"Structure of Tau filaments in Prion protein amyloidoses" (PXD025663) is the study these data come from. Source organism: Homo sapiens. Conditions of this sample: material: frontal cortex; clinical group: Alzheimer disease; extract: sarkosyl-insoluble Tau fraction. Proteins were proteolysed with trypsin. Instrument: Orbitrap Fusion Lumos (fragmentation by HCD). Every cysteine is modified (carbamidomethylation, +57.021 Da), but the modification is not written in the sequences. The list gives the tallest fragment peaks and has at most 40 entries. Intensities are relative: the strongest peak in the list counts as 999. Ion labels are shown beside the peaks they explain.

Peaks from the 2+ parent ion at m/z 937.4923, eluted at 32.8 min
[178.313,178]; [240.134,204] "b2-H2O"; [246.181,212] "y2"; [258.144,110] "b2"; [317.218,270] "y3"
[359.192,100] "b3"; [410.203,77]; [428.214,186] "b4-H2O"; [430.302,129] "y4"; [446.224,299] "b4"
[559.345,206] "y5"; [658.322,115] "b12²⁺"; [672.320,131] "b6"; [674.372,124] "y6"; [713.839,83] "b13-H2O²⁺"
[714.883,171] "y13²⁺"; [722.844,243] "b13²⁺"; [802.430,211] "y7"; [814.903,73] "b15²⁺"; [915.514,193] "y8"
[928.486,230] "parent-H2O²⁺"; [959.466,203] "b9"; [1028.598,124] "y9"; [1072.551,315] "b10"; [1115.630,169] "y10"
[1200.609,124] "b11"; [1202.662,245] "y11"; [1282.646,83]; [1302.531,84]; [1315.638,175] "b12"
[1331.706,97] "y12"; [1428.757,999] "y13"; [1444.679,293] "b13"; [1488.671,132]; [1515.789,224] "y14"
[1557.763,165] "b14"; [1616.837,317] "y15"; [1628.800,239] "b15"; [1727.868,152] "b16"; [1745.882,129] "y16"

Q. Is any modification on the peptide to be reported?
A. No modification to report.

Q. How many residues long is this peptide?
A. Residues: 17.

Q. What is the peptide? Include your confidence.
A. KETSPESSLIQDEIAVK (near certain, 99%)

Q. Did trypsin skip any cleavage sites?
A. 1, located after K1.

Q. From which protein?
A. Microtubule-associated protein 2 (MAP2, P11137), residues 1152 to 1168.